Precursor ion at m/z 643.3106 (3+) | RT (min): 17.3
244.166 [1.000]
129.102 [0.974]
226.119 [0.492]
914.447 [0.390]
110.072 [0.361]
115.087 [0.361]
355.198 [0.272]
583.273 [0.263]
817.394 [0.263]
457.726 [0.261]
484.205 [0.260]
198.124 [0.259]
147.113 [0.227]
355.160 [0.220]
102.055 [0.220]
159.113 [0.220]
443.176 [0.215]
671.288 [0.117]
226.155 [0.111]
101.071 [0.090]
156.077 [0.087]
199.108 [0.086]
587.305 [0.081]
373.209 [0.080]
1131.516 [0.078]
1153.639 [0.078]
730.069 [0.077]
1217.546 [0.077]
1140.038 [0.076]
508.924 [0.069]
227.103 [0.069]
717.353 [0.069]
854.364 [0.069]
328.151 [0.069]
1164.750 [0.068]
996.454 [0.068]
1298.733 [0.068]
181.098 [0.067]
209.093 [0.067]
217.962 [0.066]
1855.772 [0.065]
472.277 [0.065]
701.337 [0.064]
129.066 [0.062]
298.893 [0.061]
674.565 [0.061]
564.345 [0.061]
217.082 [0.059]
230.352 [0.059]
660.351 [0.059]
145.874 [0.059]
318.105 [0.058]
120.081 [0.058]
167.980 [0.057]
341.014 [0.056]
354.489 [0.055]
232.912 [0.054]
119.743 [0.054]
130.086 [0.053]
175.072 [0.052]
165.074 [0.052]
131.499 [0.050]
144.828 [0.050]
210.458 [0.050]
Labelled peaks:
mz,ion
147.113,y(1) +K
244.166,y(2) +P
373.209,y(3) +E
472.277,y(4) +V
587.305,y(5) +D
817.394,y(7) +TE
914.447,y(8) +P
457.726,y(8)^2
1217.546,y(11) +SSE
226.119,b(2) +PQ
355.160,b(3) +E
484.205,b(4) +E
583.273,b(5) +V
129.102,y(1)-H2O
130.086,y(1)-NH3
226.155,y(2)-H2O
355.198,y(3)-H2O
209.093,b(2)-NH3
198.124,a(2)
175.072,internal SS
181.098,internal PT-H2O
199.108,internal PT
217.082,internal SE
227.103,internal EP
328.151,internal EPT
443.176,internal PTED
671.288,internal PTEDVE
101.071,immonium Q
102.055,immonium E
Assignment: PQEEVKSSEPTEDVEPK (99%)
Mods: none
Formula: C81H130N20O34
Explained intensity: 69%
Bonds covered: 12 of 16
Source protein: Trans-Golgi network integral membrane protein 2 (TGOLN2, O43493)
Neutral mass: 1926.910 Da
Residues whose order the peaks leave open: P1-Q2, S7-E9, T11-E12

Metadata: The sample originates from Homo sapiens. Sample conditions: strain: EBV-transformed B-lymphoblastoid cell line; material: cells; medium: RPMI with 10% fetal calf serum; extract: HLA-DQ bound peptides, anti-DQ affinity purification and acid elution; method: nano-LC C18, Q Exactive data-dependent acquisition, positive mode. Dissociation method: HCD.